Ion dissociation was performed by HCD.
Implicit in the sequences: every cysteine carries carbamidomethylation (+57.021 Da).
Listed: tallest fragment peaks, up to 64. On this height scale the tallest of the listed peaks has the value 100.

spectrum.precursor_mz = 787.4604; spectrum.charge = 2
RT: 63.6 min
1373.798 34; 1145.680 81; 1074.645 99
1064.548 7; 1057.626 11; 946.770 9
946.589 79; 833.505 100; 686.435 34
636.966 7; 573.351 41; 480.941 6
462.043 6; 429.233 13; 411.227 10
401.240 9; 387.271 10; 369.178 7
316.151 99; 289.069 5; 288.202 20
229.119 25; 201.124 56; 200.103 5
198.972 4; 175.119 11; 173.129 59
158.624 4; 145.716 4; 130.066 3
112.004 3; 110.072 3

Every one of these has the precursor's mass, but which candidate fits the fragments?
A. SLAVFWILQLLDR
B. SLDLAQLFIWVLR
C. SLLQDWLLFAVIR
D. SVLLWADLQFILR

Answer B: SLDLAQLFIWVLR. Matched b and y ions: 3 for A, 13 for B, 5 for C and 2 for D.

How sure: 0.99
Annotation: 173.129 a2, 175.119 y1, 200.103 internal-AQ, 201.124 b2, 229.119 internal-LD, 288.202 y2, 316.151 b3, 387.271 y3, 401.240 a4, 411.227 b4-H2O, 429.233 b4, 573.351 y4, 686.435 y5, 833.505 y6, 946.589 y7, 1057.626 y8-NH3, 1074.645 y8, 1145.680 y9, 1373.798 y11